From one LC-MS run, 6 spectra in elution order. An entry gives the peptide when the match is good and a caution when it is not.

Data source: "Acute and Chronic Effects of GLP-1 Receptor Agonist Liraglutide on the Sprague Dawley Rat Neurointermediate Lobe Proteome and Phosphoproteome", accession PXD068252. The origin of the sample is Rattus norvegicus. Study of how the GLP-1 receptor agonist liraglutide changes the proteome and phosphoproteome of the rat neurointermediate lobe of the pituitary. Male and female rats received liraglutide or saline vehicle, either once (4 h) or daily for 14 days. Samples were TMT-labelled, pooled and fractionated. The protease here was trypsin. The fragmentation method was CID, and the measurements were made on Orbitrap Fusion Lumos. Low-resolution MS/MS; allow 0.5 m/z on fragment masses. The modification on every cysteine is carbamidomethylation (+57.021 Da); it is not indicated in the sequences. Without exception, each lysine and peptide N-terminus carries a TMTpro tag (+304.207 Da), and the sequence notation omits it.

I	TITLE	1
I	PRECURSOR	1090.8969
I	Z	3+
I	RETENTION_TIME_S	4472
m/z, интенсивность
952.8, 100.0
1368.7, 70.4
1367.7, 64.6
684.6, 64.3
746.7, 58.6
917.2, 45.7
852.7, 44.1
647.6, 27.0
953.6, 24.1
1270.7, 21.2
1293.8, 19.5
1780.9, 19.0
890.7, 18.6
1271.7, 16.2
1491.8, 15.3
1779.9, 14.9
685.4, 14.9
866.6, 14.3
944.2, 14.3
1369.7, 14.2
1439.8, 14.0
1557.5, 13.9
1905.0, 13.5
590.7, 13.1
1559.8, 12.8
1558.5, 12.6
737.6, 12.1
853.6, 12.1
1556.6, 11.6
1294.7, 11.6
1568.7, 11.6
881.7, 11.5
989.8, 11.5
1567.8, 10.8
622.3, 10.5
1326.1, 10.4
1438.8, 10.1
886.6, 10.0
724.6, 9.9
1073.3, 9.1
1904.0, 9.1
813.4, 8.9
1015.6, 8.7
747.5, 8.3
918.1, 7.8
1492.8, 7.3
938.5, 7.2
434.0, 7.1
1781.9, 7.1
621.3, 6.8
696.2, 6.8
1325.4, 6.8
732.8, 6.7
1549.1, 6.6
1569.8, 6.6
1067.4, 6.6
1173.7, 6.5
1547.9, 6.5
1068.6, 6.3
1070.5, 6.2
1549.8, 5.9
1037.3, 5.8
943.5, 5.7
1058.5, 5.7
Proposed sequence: EKPSENPTPDEAPPSAEAQAEQLAR
Confidence: almost certain
Intensity explained: 64%; Cleavages seen: 12 of 24; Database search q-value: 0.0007; Taxon: Rattus norvegicus
Fragment matches:
  434.0 b2++
  590.7 b5++
  647.6 b6++
  684.6 y13++
  696.2 b7++
  746.7 b8++
  852.7 b10++
  866.6 b2
  881.7 y17-H2O++
  886.6 y8
  890.7 y17++
  917.2 b11++
  943.5 b12-H2O++
  952.8 b12++
  989.8 y19++
  1015.6 y9
  1173.7 y11
  1270.7 y12
  1271.7 y12 13C
  1293.8 b6
  1294.7 b6 13C
  1367.7 y13
  1438.8 y14
  1491.8 b8
  1492.8 b8 13C
  1549.8 y15-H2O
  1567.8 y15
  1568.7 y15 13C
  1779.9 y17
  1780.9 y17 13C
  1904.0 b12

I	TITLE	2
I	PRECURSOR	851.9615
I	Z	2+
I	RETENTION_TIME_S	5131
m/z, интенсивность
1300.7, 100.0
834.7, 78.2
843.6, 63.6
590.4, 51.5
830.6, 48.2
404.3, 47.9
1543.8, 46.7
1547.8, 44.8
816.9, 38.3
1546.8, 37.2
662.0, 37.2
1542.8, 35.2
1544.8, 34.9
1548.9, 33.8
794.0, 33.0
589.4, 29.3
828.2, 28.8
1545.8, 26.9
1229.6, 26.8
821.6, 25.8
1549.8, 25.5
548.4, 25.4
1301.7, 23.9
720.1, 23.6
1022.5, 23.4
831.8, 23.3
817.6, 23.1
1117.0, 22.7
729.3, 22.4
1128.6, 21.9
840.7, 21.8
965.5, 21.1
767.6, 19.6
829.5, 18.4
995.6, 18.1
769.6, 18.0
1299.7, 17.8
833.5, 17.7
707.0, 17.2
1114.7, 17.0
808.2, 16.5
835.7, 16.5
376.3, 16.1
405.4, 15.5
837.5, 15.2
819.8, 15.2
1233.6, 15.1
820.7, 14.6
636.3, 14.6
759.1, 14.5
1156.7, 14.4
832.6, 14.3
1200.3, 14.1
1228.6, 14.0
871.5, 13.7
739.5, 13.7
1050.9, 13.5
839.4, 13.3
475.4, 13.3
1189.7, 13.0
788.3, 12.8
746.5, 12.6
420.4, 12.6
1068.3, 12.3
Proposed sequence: VATYMSGVGLTGSR
Confidence: almost certain
Intensity explained: 17%; Cleavages seen: 7 of 13; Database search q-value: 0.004; Taxon: Rattus norvegicus
Fragment matches:
  376.3 a1
  404.3 b1
  405.4 b1 13C
  420.4 y4
  475.4 b2
  548.4 a3
  590.4 y6
  729.3 y8-NH3
  739.5 b4
  746.5 y8
  833.5 y9
  1228.6 y12
  1299.7 y13

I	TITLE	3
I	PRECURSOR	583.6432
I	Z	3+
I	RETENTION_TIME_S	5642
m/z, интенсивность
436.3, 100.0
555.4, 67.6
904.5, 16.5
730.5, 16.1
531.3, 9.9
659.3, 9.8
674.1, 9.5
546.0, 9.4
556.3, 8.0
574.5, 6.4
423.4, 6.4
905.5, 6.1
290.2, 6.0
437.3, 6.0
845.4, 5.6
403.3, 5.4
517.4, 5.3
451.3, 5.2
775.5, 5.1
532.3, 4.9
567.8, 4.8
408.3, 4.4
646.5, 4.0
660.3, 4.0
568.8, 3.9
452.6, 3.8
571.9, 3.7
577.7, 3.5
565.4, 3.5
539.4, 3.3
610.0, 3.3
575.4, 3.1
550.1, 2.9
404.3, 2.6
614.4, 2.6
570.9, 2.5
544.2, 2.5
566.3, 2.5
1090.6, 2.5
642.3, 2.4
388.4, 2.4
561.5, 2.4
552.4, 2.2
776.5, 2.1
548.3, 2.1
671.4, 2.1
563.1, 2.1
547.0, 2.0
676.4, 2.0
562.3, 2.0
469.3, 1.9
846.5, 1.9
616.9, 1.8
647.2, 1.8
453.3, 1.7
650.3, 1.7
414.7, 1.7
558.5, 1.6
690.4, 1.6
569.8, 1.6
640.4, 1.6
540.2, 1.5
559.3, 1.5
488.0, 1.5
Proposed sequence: VIEEEWQQIDR
Confidence: almost certain
Intensity explained: 32%; Cleavages seen: 8 of 10; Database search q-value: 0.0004; Taxon: Rattus norvegicus
Fragment matches:
  290.2 y2
  403.3 y3
  423.4 y6++
  517.4 b2
  531.3 y4
  546.0 b6++
  552.4 y8++
  610.0 b7++
  642.3 y5-NH3
  646.5 b3
  659.3 y5
  660.3 y5 13C
  674.1 b8++
  730.5 b9++
  775.5 b4
  776.5 b4 13C
  845.4 y6
  846.5 y6 13C
  904.5 b5
  905.5 b5 13C
  1090.6 b6

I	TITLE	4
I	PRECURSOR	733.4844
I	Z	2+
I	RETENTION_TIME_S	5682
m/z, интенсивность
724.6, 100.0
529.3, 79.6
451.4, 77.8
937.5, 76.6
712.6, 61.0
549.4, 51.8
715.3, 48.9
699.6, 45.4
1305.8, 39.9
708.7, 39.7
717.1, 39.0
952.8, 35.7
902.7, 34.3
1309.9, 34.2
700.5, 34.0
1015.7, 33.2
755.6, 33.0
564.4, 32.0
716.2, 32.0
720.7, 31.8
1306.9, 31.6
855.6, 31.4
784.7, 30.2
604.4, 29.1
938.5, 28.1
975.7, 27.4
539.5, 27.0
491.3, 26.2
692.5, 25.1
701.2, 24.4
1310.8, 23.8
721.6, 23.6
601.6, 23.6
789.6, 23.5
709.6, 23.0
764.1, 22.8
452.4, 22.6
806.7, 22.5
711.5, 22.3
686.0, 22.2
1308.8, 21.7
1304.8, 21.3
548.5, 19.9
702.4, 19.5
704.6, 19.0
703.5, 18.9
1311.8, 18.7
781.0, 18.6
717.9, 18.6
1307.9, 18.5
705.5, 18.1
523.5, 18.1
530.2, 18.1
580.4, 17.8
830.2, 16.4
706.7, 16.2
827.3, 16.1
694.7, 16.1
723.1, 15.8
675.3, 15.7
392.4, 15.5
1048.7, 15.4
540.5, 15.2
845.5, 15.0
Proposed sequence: SVLQGLLK
Confidence: highly likely
Intensity explained: 22%; Cleavages seen: 6 of 7; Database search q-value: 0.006
Fragment matches:
  392.4 b1
  451.4 y1
  452.4 y1 13C
  491.3 b2
  564.4 y2
  604.4 b3
  724.6 precursor-H2O++
  789.6 b5
  902.7 b6
  975.7 y6
  1015.7 b7

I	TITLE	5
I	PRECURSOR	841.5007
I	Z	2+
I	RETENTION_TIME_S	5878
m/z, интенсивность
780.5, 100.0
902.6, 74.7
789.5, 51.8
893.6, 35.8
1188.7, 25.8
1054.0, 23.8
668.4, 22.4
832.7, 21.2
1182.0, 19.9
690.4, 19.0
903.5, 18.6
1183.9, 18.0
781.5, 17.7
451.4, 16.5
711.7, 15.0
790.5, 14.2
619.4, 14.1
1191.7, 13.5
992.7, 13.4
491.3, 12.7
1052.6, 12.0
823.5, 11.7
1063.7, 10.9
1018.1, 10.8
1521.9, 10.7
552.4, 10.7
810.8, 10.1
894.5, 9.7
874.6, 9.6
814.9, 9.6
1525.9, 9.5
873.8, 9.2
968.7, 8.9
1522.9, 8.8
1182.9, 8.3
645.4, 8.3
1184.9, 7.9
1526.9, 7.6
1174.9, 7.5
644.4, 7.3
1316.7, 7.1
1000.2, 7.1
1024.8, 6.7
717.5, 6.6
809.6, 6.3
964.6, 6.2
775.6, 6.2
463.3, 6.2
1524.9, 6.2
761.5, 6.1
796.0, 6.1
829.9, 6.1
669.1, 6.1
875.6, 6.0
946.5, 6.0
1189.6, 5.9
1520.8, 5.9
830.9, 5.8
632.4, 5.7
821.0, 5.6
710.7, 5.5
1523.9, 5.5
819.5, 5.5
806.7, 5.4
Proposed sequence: WQAVLPMTK
Confidence: almost certain
Intensity explained: 55%; Cleavages seen: 7 of 8; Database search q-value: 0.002
Fragment matches:
  451.4 y1
  463.3 a1
  491.3 b1
  552.4 y2
  619.4 b2
  690.4 b3
  761.5 a4
  780.5 y4
  781.5 y4 13C
  789.5 b4
  790.5 b4 13C
  832.7 precursor-H2O++
  874.6 a5
  893.6 y5
  894.5 y5 13C
  902.6 b5
  903.5 b5 13C
  992.7 y6
  1063.7 y7
  1174.9 y8-NH3
  1191.7 y8

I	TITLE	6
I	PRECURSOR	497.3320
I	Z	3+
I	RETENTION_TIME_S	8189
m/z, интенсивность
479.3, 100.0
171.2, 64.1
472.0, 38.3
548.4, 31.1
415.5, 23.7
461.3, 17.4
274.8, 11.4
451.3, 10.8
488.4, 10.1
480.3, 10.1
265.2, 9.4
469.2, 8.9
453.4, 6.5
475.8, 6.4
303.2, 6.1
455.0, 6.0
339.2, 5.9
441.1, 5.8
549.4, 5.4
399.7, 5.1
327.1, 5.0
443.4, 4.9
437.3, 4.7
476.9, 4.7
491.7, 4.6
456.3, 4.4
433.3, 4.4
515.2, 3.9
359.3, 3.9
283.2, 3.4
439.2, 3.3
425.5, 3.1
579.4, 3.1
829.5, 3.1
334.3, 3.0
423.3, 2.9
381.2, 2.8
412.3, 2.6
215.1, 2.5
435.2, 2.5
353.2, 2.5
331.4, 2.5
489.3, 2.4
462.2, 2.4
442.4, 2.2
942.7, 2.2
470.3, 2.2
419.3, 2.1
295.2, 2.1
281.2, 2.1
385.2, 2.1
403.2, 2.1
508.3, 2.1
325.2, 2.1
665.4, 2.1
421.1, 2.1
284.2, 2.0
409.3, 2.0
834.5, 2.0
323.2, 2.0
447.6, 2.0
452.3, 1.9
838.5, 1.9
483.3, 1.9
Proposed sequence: RSLLPAPK
Confidence: about even
Fragment matches:
  274.8 b2++ or y2++
  415.5 y5++
  451.3 y1
  452.3 y1 13C
  461.3 b1
  462.2 b1 13C
  472.0 y6++ or b6++
  548.4 y2 or b2
  829.5 y5